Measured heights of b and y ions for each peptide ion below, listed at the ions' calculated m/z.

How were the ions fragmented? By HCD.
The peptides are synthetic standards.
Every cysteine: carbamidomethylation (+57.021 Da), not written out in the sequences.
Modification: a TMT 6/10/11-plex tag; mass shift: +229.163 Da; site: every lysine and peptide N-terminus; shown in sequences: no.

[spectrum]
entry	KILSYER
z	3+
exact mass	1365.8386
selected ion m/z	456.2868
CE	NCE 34
(175.119,1000) "y1",
(294.218,330) "b1++",
(304.162,30) "y2",
(350.760,270) "b2++",
(407.302,320) "b3++",
(450.818,790) "b4++",
(467.225,40) "y3",
(532.349,500) "b5++",
(554.257,180) "y4",
(587.428,20) "b1",
(596.871,910) "b6++",
(667.341,130) "y5",
(780.425,110) "y6",
(900.628,20) "b4"

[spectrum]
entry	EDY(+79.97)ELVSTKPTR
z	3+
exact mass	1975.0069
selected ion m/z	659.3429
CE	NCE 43
(175.119,800) "y1",
(276.167,50) "y2",
(359.213,400) "b1",
(365.742,140) "y4++",
(373.219,780) "y3",
(416.266,130) "y5++",
(459.782,360) "y6++",
(474.240,1000) "b2",
(509.316,200) "y7++",
(565.858,210) "y8++",
(630.380,60) "y9++",
(717.269,330) "b3",
(730.477,80) "y4",
(751.895,70) "y10++",
(802.405,30) "b9++",
(809.408,50) "y11++",
(831.525,80) "y5",
(846.312,740) "b4",
(918.557,330) "y6",
(959.396,330) "b5",
(1017.625,140) "y7",
(1058.464,100) "b6",
(1130.709,60) "y8",
(1259.752,20) "y9"

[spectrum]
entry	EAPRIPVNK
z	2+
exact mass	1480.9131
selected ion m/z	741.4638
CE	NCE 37
(359.213,600) "b1",
(376.276,730) "y1",
(430.250,550) "b2",
(490.319,340) "y2",
(526.843,480) "y7++",
(553.830,240) "b8++",
(562.361,1000) "y8++",
(683.404,410) "b4",
(686.440,890) "y4",
(799.524,220) "y5",
(1106.652,230) "b8",
(1123.715,150) "y8"

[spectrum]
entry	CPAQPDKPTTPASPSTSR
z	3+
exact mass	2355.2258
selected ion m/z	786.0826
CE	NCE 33
(175.119,50) "y1",
(262.151,20) "y2",
(390.201,350) "b1",
(487.254,10) "b2",
(547.283,20) "y5",
(558.291,40) "b3",
(628.347,330) "b7++",
(634.315,20) "y6",
(676.873,20) "b8++",
(686.349,160) "b4",
(727.397,50) "b9++",
(729.909,1000) "y12++",
(777.921,170) "b10++",
(802.405,170) "y8",
(835.949,220) "y14++",
(861.966,30) "b12++",
(898.429,340) "b6",
(899.978,40) "y15++",
(903.453,30) "y9",
(905.482,70) "b13++",
(935.497,10) "y16++",
(984.023,310) "y17++",
(1004.501,10) "y10",
(1048.048,10) "b16++",
(1091.564,30) "b17++",
(1101.553,250) "y11"